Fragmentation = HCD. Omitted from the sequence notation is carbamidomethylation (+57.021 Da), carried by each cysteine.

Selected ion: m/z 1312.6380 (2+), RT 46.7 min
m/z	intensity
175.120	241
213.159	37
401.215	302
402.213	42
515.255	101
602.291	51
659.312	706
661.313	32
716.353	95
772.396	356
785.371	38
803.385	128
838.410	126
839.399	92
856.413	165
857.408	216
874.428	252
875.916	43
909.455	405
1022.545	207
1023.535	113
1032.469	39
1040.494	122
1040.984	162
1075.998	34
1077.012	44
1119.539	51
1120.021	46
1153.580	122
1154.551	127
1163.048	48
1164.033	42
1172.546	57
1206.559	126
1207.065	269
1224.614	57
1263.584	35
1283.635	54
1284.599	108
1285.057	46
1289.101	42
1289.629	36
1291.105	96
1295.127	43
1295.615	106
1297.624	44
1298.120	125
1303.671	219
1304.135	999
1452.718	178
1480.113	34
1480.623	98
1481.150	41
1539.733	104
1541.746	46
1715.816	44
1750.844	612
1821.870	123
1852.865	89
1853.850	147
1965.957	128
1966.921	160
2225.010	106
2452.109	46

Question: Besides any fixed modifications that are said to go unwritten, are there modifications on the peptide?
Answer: Negative.

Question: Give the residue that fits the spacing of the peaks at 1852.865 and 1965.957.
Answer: Taking the difference yields 113.092, in agreement with leucine or isoleucine (L/I), residue mass 113.084.

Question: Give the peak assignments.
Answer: 175.120 is y1, 213.159 is b2, 401.215 is y3, 515.255 is y4, 602.291 is y5, 659.312 is y6, 716.353 is b8, 772.396 is y7, 785.371 is b9-18, 803.385 is b9, 856.413 is b10-18, 857.408 is b10-17, 874.428 is b10, 875.916 is y16^2, 909.455 is y8, 1022.545 is y9, 1040.494 is y20^2, 1075.998 is y21^2, 1119.539 is y22^2, 1153.580 is y10, 1154.551 is b13-18, 1163.048 is y23^2, 1172.546 is b13, 1206.559 is y24^2, 1207.065 is y24^2+i, 1224.614 is y11, 1304.135 is precursor-17^2, 1452.718 is y13, 1539.733 is y14, 1715.816 is b18, 1750.844 is y16, 1821.870 is y17, 1852.865 is b19, 1965.957 is b20

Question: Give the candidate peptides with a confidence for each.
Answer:
#1 VLSSSAGNSAPNSPMAMLHIGSNPER (very high, 99%)

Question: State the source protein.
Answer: Transcription factor EB (TFEB, P19484), residues 130 to 155.

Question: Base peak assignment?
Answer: m/z 1304.135 is precursor-17^2: the whole peptide after loss of ammonia.

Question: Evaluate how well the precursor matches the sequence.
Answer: The mass error is +5.0 ppm, as the calculated m/z is 1312.6314.